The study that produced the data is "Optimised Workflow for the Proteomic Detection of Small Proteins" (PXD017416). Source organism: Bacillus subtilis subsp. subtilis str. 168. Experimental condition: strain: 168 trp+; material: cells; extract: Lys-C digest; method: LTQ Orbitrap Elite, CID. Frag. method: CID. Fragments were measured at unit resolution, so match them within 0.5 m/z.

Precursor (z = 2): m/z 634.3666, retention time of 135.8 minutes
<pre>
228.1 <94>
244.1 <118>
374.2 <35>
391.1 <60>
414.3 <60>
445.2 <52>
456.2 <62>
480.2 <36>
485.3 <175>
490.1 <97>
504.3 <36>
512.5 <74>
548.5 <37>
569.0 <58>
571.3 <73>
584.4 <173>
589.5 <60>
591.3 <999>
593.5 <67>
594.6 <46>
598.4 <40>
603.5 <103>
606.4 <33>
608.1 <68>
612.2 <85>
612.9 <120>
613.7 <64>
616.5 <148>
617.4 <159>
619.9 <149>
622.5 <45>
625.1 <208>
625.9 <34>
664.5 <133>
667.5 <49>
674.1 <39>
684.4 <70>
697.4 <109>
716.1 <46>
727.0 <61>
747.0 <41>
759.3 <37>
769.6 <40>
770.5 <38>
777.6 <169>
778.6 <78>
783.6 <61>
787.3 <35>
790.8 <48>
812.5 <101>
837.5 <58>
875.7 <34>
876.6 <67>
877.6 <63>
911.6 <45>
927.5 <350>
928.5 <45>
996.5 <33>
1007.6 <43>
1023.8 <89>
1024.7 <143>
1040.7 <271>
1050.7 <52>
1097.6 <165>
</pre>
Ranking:
* [+57.0215]-LGLDDIVAGLPK: likely, 80%
Precursor neutral mass: 1266.719 Da
Annotated peaks:
228.1  b2
244.1  y2
414.3  y4
485.3  y5
571.3  b5
584.4  y6
684.4  b6
697.4  y7
783.6  b7
812.5  y8
911.6  b9
927.5  y9
928.5  y9 M+1
996.5  a10
1024.7  b10
1040.7  y10
1097.6  y11